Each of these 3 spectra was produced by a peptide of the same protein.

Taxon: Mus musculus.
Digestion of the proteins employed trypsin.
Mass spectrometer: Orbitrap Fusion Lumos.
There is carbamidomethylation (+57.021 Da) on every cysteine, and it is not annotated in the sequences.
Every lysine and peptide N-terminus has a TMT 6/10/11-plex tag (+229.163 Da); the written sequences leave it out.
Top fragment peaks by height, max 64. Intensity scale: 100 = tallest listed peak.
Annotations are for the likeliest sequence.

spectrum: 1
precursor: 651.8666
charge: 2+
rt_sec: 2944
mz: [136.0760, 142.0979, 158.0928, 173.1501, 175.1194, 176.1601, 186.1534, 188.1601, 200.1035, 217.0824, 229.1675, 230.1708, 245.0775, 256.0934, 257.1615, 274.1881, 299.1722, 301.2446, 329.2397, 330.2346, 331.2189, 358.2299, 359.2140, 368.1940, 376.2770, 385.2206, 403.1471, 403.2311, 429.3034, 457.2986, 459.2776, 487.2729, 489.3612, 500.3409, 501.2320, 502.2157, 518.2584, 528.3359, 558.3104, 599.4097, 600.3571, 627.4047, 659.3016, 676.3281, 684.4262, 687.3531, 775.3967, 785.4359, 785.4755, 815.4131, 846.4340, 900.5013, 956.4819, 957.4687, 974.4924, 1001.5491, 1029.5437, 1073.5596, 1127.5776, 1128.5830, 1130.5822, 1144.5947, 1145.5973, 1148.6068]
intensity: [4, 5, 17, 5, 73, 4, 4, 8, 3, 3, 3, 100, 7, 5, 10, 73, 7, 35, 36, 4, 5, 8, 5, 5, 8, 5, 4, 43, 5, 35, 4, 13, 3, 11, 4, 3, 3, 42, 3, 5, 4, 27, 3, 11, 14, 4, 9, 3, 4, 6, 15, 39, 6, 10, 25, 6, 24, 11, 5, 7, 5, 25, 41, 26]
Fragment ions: y1 (175.1194), y2 (274.1881), y3 (403.2311), y4 (518.2584), y6 (676.3281), y7 (775.3967), y8 (846.4340), y9 (974.4924), b1 (329.2397), b2 (457.2986), b3 (528.3359), b4 (627.4047), b5 (684.4262), b6 (785.4755), b7 (900.5013), b8 (1029.5437), y1-NH3 (158.0928), y2-NH3 (257.1615), y3-H2O (385.2206), y4-NH3 (501.2320), y6-NH3 (659.3016), y9-H2O (956.4819), y9-NH3 (957.4687), a1 (301.2446), a2 (429.3034), a3 (500.3409), a4 (599.4097), a8 (1001.5491), internal QA (200.1035), internal TD (217.0824), internal DE (245.0775), internal QAV (299.1722), internal GTDE (403.1471), intact tag (230.1708)
Shortlist:
#1 VQAVGTDEVR: 0.99

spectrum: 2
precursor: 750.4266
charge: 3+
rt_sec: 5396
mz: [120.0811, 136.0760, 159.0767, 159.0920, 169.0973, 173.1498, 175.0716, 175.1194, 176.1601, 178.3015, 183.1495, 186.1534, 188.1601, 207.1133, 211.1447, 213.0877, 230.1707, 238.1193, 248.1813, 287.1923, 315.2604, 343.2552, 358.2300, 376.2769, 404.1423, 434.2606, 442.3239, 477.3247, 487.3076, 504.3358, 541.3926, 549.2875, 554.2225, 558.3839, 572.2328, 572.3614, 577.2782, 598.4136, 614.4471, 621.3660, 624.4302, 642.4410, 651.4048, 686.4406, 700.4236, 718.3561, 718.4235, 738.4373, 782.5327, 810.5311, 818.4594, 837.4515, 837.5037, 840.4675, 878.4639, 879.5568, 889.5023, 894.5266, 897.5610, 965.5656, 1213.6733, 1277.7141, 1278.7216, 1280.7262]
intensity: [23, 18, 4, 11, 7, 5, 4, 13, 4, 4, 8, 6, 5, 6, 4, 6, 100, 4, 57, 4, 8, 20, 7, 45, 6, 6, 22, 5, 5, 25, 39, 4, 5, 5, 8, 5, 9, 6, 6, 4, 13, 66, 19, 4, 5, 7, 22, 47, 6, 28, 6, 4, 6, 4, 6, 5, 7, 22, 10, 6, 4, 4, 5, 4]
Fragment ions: y1 (376.2769), y2 (504.3358), y3 (651.4048), y4 (738.4373), y5 (837.5037), y6 (894.5266), y7 (965.5656), b1 (343.2552), b2 (442.3239), b3 (541.3926), b4 (642.4410), b6 (810.5311), b7 (897.5610), b11 (1213.6733), y2-NH3 (487.3076), b4-H2O (624.4302), b7-H2O (879.5568), a1 (315.2604), a4 (614.4471), a6 (782.5327), internal AS (159.0767), internal PA (169.0973), internal SS (175.0716), imm(F) (120.0811), intact tag (230.1707)
Shortlist:
#1 LVVTPASSGGDAAGVSFQK: 0.99

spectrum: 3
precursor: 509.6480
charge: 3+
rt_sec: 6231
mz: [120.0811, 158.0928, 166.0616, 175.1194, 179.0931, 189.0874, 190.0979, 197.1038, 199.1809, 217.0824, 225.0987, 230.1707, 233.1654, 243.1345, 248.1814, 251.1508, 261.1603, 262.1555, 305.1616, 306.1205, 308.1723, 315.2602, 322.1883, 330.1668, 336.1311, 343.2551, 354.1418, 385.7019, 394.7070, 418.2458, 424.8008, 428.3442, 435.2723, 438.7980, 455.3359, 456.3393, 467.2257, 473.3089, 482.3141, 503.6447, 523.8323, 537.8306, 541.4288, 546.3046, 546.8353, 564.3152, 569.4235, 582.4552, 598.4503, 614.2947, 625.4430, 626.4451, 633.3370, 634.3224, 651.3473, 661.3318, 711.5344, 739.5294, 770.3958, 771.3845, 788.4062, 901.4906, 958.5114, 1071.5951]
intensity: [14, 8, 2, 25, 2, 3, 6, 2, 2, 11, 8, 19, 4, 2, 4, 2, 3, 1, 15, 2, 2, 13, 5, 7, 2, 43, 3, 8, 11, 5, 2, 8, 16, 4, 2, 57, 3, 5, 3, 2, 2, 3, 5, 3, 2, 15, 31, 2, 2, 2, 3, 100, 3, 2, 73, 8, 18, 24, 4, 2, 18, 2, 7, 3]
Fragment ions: y1 (175.1194), y2 (322.1883), y3 (435.2723), y4 (564.3152), y5 (651.3473), y6 (788.4062), y6^2 (394.7070), y7 (901.4906), y8 (958.5114), y9 (1071.5951), b1 (343.2551), b2 (456.3393), b3 (569.4235), b4 (626.4451), b5 (739.5294), b6^2 (438.7980), b7^2 (482.3141), b8^2 (546.8353), y1-NH3 (158.0928), y2-NH3 (305.1616), y3-NH3 (418.2458), y4-H2O (546.3046), y5-H2O (633.3370), y5-NH3 (634.3224), y6-H2O (770.3958), y6-NH3 (771.3845), y6-H2O^2 (385.7019), b7-H2O^2 (473.3089), b8-H2O^2 (537.8306), a1 (315.2602), a2 (428.3442), a3 (541.4288), a4 (598.4503), a5 (711.5344), precursor-H2O^3 (503.6447), internal SE-CO (189.0874), internal HS-CO (197.1038), internal SE (217.0824), internal HS (225.0987), internal LF-CO (233.1654), internal EL (243.1345), internal LH (251.1508), internal LF (261.1603), internal GLH (308.1723), internal SEL (330.1668), internal HSE-H2O (336.1311), internal HSE (354.1418), internal LHSE (467.2257), imm(F) (120.0811), intact tag (230.1707)
Shortlist:
#1 LLLGLHSELFR: 0.99

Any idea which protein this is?
BTB/POZ domain-containing protein 17 (Btbd17, Q9DB72).

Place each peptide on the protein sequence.
VQAVGTDEVR (69-78), LLLGLHSELFR (85-95), LVVTPASSGGDAAGVSFQK (393-411).

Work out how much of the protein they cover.
Sequence coverage: 40/478 residues, 8%.